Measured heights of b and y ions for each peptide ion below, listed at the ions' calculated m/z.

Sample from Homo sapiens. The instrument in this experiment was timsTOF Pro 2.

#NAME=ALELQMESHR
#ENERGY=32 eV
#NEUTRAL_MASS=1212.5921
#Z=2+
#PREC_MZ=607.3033
312.178 <20> (y2)
314.171 <44> (b3)
399.210 <83> (y3)
427.255 <31> (b4)
528.253 <49> (y4)
555.314 <32> (b5)
659.293 <100> (y5)
686.354 <13> (b6)
787.352 <80> (y6)
815.397 <22> (b7)
900.436 <89> (y7)
902.429 <19> (b8)
1029.478 <46> (y8)
1039.488 <20> (b9)

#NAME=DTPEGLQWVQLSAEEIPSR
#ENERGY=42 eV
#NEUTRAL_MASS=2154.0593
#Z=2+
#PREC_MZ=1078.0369
359.204 <77> (y3)
443.177 <58> (b4)
472.288 <45> (y4)
500.199 <100> (b5)
601.330 <65> (y5)
613.283 <42> (b6)
730.373 <97> (y6)
741.341 <65> (b7)
801.410 <33> (y7)
888.442 <52> (y8)
927.421 <73> (b8)
1001.526 <13> (y9)
1026.489 <33> (b9)
1129.585 <58> (y10)
1228.653 <53> (y11)

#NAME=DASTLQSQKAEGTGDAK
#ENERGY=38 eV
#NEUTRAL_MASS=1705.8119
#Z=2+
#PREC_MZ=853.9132
375.151 <89> (b4)
390.198 <85> (y4)
488.235 <34> (b5)
491.246 <59> (y5)
548.267 <52> (y6)
616.294 <100> (b6)
677.310 <85> (y7)
703.326 <18> (b7)
748.347 <71> (y8)
876.442 <54> (y9)
959.479 <92> (b9)
1004.501 <44> (y10)
1030.516 <75> (b10)
1091.533 <34> (y11)
1159.559 <16> (b11)
1219.591 <49> (y12)
1317.628 <34> (b13)
1489.677 <21> (b15)

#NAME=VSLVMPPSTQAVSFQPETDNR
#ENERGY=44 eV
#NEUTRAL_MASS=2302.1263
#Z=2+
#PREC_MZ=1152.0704
530.301 <100> (b5)
634.279 <55> (y5)
731.332 <65> (y6)
859.390 <34> (y7)
1006.459 <14> (y8)
1040.544 <65> (b10)
1111.582 <16> (b11)
1192.559 <12> (y10)
1572.809 <17> (b15)

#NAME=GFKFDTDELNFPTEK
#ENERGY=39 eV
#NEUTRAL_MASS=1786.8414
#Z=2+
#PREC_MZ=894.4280
474.256 <100> (y4)
696.335 <51> (b6)
735.367 <63> (y6)
811.362 <69> (b7)
940.405 <40> (b8)
1053.489 <56> (b9)
1193.568 <20> (y10)
1314.600 <26> (b11)
1455.664 <50> (y12)
1641.743 <37> (b14)

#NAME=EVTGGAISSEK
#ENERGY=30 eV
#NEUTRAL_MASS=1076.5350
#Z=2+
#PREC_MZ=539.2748
229.118 <11> (b2)
330.166 <15> (b3)
363.187 <21> (y3)
387.187 <5> (b4)
450.219 <21> (y4)
515.246 <6> (b6)
563.304 <17> (y5)
634.341 <19> (y6)
691.362 <20> (y7)
748.384 <53> (y8)
849.431 <100> (y9)
948.500 <22> (y10)

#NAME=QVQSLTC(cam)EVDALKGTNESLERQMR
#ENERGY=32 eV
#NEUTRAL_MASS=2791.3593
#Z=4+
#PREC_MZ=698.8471
632.309 <100> (y10^2+)
657.357 <22> (b6)
660.820 <74> (y11^2+)
724.867 <72> (y12^2+)
765.385 <46> (b14^2+)
781.409 <10> (y13^2+)
816.928 <51> (y14^2+)
872.930 <41> (b16^2+)
874.441 <65> (y15^2+)
923.976 <71> (y16^2+)
937.452 <48> (b17^2+)
988.497 <42> (y17^2+)
1068.512 <69> (y18^2+)
1119.036 <23> (y19^2+)
1263.611 <10> (y10)

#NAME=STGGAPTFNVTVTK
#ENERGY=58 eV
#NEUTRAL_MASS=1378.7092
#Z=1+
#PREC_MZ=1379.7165
374.167 <73> (b5)
448.277 <12> (y4)
547.345 <26> (y5)
661.388 <57> (y6)
808.456 <87> (y7)
833.379 <27> (b9)
932.447 <80> (b10)
1006.557 <66> (y9)
1033.495 <37> (b11)
1077.594 <90> (y10)
1132.563 <41> (b12)
1191.637 <45> (y12)
1233.611 <100> (b13)

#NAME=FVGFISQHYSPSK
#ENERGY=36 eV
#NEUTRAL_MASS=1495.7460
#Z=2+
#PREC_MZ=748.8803
304.166 <90> (b3)
331.198 <100> (y3)
451.234 <57> (b4)
564.318 <74> (b5)
651.350 <48> (b6)
718.352 <40> (y6)
846.410 <70> (y7)
916.468 <47> (b8)
933.442 <45> (y8)
1046.526 <47> (y9)
1079.531 <31> (b9)
1166.563 <37> (b10)
1250.616 <57> (y11)

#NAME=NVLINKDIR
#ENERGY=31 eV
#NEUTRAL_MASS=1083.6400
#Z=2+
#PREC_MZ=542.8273
214.119 <15> (b2)
288.203 <65> (y2)
327.203 <19> (b3)
403.230 <16> (y3)
440.287 <12> (b4)
531.325 <8> (y4)
554.330 <13> (b5)
645.368 <66> (y5)
758.452 <76> (y6)
797.452 <36> (b7)
871.536 <100> (y7)
910.536 <15> (b8)
970.604 <10> (y8)